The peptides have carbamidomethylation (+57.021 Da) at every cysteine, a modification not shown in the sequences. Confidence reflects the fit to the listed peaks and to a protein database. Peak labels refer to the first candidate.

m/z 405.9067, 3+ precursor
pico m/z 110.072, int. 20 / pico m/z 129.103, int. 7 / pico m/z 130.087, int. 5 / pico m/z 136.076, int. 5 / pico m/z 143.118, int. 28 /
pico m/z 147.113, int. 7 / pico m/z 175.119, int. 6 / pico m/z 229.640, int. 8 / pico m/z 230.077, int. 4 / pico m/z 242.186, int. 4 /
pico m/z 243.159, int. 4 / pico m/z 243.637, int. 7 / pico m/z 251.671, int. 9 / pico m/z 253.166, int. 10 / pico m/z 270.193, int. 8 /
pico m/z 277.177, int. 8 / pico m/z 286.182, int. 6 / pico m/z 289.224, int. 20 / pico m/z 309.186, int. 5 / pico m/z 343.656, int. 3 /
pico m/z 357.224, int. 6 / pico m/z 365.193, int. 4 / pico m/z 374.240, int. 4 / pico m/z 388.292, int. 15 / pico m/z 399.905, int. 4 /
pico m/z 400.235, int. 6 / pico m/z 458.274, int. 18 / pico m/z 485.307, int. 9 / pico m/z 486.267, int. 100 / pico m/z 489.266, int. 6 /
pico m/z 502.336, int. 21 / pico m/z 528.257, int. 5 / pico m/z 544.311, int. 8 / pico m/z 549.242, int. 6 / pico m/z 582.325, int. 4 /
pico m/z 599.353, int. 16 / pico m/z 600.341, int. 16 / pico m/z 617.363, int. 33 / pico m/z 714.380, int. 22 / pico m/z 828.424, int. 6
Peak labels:
486.27: b4
617.36: y5
714.38: b6
502.34: y4
458.27: a4
600.34: y5-17
599.35: b5
388.29: y3
253.17: b2-17
251.67: y4^2
485.31: y4-17
270.19: b2
243.64: b4^2
129.10: y1-18
147.11: y1
828.42: b7
400.24: precursor-17^3
357.22: b3
130.09: y1-17
309.19: y5^2
582.33: b5-17
242.19: int. LK
243.16: y4-17^2
230.08: int. DN
399.91: precursor-18^3
Proposed sequence: LRSEIDNLKK
Confidence: 99%
Monoisotopic mass: 1214.6983 Da
Backbone bonds with an ion: 7 of 9
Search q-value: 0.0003
From protein: Keratin 90 (Krt90, E9Q1Z0)
Observed mass: 1214.698 Da

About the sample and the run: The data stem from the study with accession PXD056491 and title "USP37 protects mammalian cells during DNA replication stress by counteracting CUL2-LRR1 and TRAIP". Material from Mus musculus was analysed. The study identifies proteins that bind the mammalian CMG (Cdc45-Mcm-GINS) DNA helicase, including the deubiquitylase USP37. Control mouse embryonic stem cells were compared with cells expressing TAP-tagged SLD5, and cells were either untreated or treated with the p97 ATPase inhibitor CB-5083. Digestion of the proteins employed trypsin. Run on Q Exactive.